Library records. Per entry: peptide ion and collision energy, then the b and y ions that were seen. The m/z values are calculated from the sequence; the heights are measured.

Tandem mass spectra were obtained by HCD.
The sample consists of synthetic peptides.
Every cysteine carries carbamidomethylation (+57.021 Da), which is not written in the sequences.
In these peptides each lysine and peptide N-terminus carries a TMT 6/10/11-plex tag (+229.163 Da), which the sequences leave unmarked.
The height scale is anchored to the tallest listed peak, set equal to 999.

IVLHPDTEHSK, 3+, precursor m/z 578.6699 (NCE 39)
[300.687,220] = y3 2+
[343.254,380] = b1
[346.736,80] = b4 2+
[376.276,300] = y1
[415.732,70] = y5 2+
[442.323,799] = b2
[452.776,150] = b6 2+
[463.308,799] = y2
[473.246,30] = y6 2+
[521.772,170] = y7 2+
[555.407,999] = b3
[567.821,40] = b8 2+
[600.367,390] = y3
[692.466,280] = b4
[729.409,100] = y4
[830.457,90] = y5
[904.545,30] = b6
[945.484,50] = y6
[1042.537,90] = y7

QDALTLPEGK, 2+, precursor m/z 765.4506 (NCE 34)
[358.229,130] = b1
[376.276,150] = y1
[433.297,300] = y2
[473.256,420] = b2
[544.293,240] = b3
[657.377,270] = b4
[659.393,999] = y4
[758.425,360] = b5
[772.477,220] = y5
[871.509,460] = b6
[873.524,230] = y6
[986.608,120] = y7
[1057.646,220] = y8
[1097.604,100] = b8
[1172.672,100] = y9

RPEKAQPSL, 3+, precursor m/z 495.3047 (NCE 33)
[132.102,85] = y1
[193.639,128] = b1 2+
[219.134,128] = y2
[306.687,85] = b3 2+
[316.187,733] = y3
[386.271,64] = b1
[485.316,159] = b4 2+
[520.834,223] = b5 2+
[549.821,32] = y8 2+
[584.864,999] = b6 2+
[676.906,128] = b8 2+

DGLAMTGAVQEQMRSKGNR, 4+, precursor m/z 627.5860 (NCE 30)
[175.119,391] = y1
[345.197,174] = b1
[395.740,43] = y5 2+
[402.219,109] = b2
[402.563,109] = y8 3+
[488.263,87] = y10 3+
[515.303,369] = b3
[539.311,43] = y7 2+
[544.965,87] = y12 3+
[563.972,217] = y13 3+
[586.340,999] = b4
[597.655,282] = y14 3+
[603.340,87] = y8 2+
[641.335,130] = y15 3+
[665.014,65] = y16 3+
[667.862,87] = y9 2+
[717.380,326] = b5
[721.716,65] = y18 3+
[731.891,326] = y10 2+
[778.408,130] = b18 3+
[781.425,195] = y11 2+
[816.944,109] = y12 2+
[818.428,43] = b6
[845.454,413] = y13 2+
[859.432,22] = b14 2+
[875.449,87] = b7
[895.978,348] = y14 2+
[946.487,130] = b8
[961.499,87] = y15 2+
[997.017,43] = y16 2+
[1045.555,22] = b9

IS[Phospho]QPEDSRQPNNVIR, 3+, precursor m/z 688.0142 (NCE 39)
[175.119,480] = y1
[288.203,50] = y2
[343.254,160] = b1
[356.709,40] = y6 2+
[387.271,10] = y3
[498.789,10] = y8 2+
[501.314,40] = y4
[542.305,999] = y9 2+
[599.818,90] = y10 2+
[615.357,30] = y5
[712.410,290] = y6
[712.866,100] = y12 2+
[776.895,20] = y13 2+
[838.386,20] = b12 2+
[840.469,90] = y7

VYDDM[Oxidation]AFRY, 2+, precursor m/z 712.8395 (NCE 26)
[329.239,180] = b1
[338.182,50] = y2
[485.251,40] = y3
[492.302,90] = b2
[556.288,50] = y4
[607.329,529] = b3
[622.303,240] = b8 2+
[703.323,460] = y5
[722.356,999] = b4
[818.350,380] = y6
[869.391,100] = b5
[933.377,60] = y7
[940.428,120] = b6
[1087.497,80] = b7
[1096.440,220] = y8

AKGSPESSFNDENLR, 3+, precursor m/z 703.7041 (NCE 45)
[175.119,999] = y1
[288.203,210] = y2
[301.207,340] = b1
[329.736,110] = b2 2+
[358.247,180] = b3 2+
[401.763,480] = b4 2+
[402.246,430] = y3
[450.289,30] = b5 2+
[514.811,559] = b6 2+
[531.289,939] = y4
[558.327,350] = b7 2+
[601.843,310] = b8 2+
[658.465,90] = b2
[675.377,60] = b9 2+
[715.487,80] = b3
[726.323,40] = y13 2+
[732.398,70] = b10 2+
[760.358,140] = y6
[789.912,140] = b11 2+
[802.519,100] = b4
[854.433,20] = b12 2+
[904.952,20] = y14 2+
[907.427,120] = y7
[994.459,110] = y8
[1028.614,50] = b6
[1081.491,220] = y9
[1202.678,20] = b8
[1210.533,50] = y10
[1307.586,150] = y11
[1394.618,30] = y12
[1451.640,60] = y13